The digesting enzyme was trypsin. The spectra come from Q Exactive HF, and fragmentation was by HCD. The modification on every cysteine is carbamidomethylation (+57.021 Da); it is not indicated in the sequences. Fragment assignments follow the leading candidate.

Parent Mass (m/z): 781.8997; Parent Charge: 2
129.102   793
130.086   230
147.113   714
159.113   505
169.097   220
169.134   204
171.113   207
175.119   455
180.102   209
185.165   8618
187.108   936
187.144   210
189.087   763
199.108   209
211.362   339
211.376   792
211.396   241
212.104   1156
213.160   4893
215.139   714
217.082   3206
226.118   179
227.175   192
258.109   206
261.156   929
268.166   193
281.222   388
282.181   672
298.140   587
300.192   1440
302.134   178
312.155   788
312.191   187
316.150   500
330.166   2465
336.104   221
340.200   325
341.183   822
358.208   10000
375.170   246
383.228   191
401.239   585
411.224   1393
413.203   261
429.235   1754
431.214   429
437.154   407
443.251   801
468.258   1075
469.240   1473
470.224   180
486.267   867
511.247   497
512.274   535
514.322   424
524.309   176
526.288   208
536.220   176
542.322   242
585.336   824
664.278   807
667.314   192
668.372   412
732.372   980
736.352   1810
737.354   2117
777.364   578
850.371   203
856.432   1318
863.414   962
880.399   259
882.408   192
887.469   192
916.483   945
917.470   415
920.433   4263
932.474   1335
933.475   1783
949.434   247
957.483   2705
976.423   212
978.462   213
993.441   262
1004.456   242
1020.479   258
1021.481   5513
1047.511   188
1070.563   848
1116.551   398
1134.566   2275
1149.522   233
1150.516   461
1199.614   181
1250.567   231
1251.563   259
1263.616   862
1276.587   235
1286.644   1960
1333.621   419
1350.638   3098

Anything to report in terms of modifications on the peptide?
Yes, this peptide carries oxidation on M9.

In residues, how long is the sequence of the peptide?
The peptide has 14 residues.

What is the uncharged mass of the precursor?
1561.785 Da, from (m/z − 1.00728) × 2.

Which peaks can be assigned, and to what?
mz,ion
358.208,y3+
185.165,a2+
1021.481,y9+
213.160,b2+
920.433,y8+
217.082,SE internal
1350.638,y12+
957.483,y9-CH4SO+
330.166,SEL internal
1134.566,y10+
1286.644,y12-CH4SO+
429.235,b4+
469.240,y4-NH3+
300.192,b3+
411.224,b4-H2O+
856.432,y8-CH4SO+
212.104,PN internal
468.258,y4-H2O+
732.372,y6+
863.414,y7+
187.108,VS internal
261.156,y2+
486.267,y4+
1263.616,y11+
1070.563,y10-CH4SO+
585.336,y5+
341.183,y3-NH3+
129.102,y1-H2O+
312.155,SEL-H2O internal
189.087,SE-CO internal
147.113,y1+
215.139,LT internal
282.181,b3-H2O+
298.140,VSE-H2O internal
401.239,a4+
159.113,VS-CO internal
316.150,VSE internal
511.247,y9++
431.214,SELT internal
514.322,a5+
1333.621,y12-NH3+
668.372,y6-CH4SO+
437.154,TGMM(+15.99) internal
1116.551,y10-H2O+
340.200,y3-H2O+
375.170,M(+15.99)VQ internal
542.322,b5+
1004.456,y9-NH3+
130.086,y1-NH3+
336.104,GMM(+15.99) internal
169.097,VS-H2O internal
978.462,b9+
187.144,LT-CO internal
667.314,y12-NH3++
1199.614,y11-CH4SO+
226.118,QP internal
524.309,b5-H2O+

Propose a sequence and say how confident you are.
LVSELTGMM(+15.99)VQPNK - fairly confident

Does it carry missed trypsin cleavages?
The peptide contains none.

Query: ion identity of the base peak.
For m/z 358.208, the assignment is y3+: the last 3 residues (PNK), charge 1+.

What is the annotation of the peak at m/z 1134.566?
The ion observed at m/z 1134.566 is y10+. It represents the last 10 residues (LTGMMVQPNK), charge 1+.